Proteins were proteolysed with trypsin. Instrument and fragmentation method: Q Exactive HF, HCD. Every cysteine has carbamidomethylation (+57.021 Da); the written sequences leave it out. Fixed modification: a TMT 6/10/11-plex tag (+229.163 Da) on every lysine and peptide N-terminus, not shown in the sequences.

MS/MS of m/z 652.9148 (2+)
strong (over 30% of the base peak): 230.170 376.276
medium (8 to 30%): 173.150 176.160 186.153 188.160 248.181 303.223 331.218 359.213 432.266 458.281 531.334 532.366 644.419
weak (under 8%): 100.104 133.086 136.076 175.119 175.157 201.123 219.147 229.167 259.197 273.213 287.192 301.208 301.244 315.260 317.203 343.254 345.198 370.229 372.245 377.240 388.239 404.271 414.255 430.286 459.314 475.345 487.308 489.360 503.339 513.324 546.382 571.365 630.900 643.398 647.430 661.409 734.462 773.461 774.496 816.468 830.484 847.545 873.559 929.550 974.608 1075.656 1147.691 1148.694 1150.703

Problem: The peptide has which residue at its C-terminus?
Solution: Residue: lysine (K).

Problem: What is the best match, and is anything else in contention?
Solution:
1) TTVLEGVK (near certain)

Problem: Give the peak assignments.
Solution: internal TV 201.123, whole tag 230.170, a1 303.223, b1 331.218, y1 376.276, a2 404.271, b2-H2O 414.255, b2 432.266, y2 475.345, a3 503.339, b3-H2O 513.324, b3 531.334, y3 532.366, y4-H2O 643.398, b4 644.419, y4 661.409, b5 773.461, y5 774.496, b6 830.484, y6 873.559, b7 929.550, y7 974.608

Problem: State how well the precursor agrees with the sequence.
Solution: The error is +2.6 ppm, given a calculated m/z of 652.9131.

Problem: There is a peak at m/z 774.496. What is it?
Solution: The ion y5 gives the peak at m/z 774.496; it corresponds to the last 5 residues (LEGVK), charge 1+.